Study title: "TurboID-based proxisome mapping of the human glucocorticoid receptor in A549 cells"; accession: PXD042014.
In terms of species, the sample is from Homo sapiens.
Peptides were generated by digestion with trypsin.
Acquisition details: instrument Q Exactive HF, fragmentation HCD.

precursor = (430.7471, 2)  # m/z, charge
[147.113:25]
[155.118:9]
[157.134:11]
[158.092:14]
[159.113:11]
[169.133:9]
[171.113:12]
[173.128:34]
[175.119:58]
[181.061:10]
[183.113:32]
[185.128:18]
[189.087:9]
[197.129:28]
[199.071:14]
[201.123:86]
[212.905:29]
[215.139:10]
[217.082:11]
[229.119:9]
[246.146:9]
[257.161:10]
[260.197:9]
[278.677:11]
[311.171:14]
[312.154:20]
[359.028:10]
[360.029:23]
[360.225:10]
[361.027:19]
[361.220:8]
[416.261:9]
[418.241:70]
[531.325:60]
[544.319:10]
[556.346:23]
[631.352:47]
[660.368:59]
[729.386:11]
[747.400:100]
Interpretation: LSELGSVR
Probability: 99%
Modified residues: none
Formula: C36H65N11O13
Monoisotopic mass: 859.4763 Da
Precursor error: +3.8 ppm
Share of listed intensity explained: 63%
Cleavages seen: 6 of 7
From protein: Plectin (PLEC, Q15149)
Taxon: Homo sapiens
Observed mass: 859.480 Da
Peptide ends: one end was not made by the enzyme
Explained peaks: {"y(1)": 175.119, "y(3)": 361.220, "y(4)": 418.241, "y(5)": 531.325, "y(6)": 660.368, "y(7)": 747.400, "b(2)": 201.123, "y(1)-NH3": 158.092, "y(2)-NH3": 257.161, "y(7)-H2O": 729.386, "b(2)-H2O": 183.113, "b(3)-H2O": 312.154, "a(2)": 173.128, "LG internal": 171.113, "SE-CO internal": 189.087, "SE-H2O internal": 199.071, "SE internal": 217.082}